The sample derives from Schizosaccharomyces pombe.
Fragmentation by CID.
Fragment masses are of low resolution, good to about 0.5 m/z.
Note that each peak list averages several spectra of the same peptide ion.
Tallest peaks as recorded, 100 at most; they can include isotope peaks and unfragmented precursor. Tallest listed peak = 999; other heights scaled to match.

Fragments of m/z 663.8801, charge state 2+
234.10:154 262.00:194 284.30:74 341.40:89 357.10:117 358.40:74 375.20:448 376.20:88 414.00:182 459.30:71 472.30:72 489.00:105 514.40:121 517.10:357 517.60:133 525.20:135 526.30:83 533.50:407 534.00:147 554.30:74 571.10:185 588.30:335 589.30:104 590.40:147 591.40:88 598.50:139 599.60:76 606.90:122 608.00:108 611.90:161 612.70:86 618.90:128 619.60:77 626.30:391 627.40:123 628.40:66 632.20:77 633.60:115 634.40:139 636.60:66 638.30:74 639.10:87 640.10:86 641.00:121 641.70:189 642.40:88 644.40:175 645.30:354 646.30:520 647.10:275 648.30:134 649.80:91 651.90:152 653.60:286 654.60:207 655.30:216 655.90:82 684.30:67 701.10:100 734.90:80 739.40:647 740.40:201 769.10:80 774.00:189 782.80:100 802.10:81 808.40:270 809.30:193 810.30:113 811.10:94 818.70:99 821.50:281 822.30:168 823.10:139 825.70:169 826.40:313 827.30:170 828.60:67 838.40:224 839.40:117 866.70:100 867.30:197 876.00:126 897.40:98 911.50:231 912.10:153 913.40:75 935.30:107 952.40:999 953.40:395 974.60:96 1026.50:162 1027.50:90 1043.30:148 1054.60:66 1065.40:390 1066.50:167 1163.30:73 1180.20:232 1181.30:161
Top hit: NFINVITQLHK (99%)
PTMs: none | Formula: C61H99N17O16 | Bonds covered: 8 of 10 | Species: Schizosaccharomyces pombe | Order taken from the database: Q8-L9, H10-K11
Interpreted peaks: 234.10 a2, 262.00 b2, 284.30 y2, 357.10 b3-H2O, 375.20 b3, 376.20 b3 13C, 472.30 b4-NH3, 489.00 b4, 525.20 y4, 533.50 y9 2+, 571.10 b5-NH3, 588.30 b5, 589.30 b5 13C, 606.90 y10 2+, 626.30 y5, 627.40 y5 13C, 684.30 b6-NH3, 739.40 y6, 740.40 y6 13C, 838.40 y7, 839.40 y7 13C, 913.40 b8-NH3, 952.40 y8, 953.40 y8 13C, 1026.50 b9-NH3, 1027.50 b9-NH3 13C, 1065.40 y9, 1066.50 y9 13C